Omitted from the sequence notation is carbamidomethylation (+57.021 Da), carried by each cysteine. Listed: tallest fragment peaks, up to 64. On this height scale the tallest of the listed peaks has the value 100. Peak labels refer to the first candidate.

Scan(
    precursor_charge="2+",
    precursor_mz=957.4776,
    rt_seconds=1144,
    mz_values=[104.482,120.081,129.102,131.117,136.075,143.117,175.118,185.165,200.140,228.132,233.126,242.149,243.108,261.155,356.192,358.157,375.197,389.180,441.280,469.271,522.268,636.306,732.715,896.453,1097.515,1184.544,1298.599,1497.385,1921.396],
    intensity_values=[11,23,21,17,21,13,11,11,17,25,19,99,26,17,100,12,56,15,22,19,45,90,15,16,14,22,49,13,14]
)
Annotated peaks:
356.19 → b3+
242.15 → b2+
636.31 → y5+
375.20 → y3+
1298.60 → y11+
522.27 → y4+
243.11 → int QN
228.13 → int NL
120.08 → imm. F
441.28 → a4+
1184.54 → y10+
129.10 → y1-H2O+
469.27 → b4+
200.14 → int NL-CO
261.16 → y2+
896.45 → y7+
1097.52 → y9+
Proposed peptides: {"IQNLFNSNSFINFNNK": 0.99}
Modifications: none
Theoretical neutral mass: 1912.9432 Da
Explained intensity: 79%
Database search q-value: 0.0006
Neutral mass: 1912.941 Da
Residues the ladder does not order: I1-Q2, N8-S9, F10-I11, N15-K16

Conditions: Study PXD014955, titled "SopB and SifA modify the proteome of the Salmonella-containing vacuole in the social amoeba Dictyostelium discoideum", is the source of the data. Organisms in this study: Dictyostelium discoideum and Salmonella enterica subsp. enterica serovar Typhimurium str. 14028S. Sample details: fraction: gel slice 2. Digestion enzyme: trypsin. The mass spectrometer used was Q Exactive, with HCD as the fragmentation method.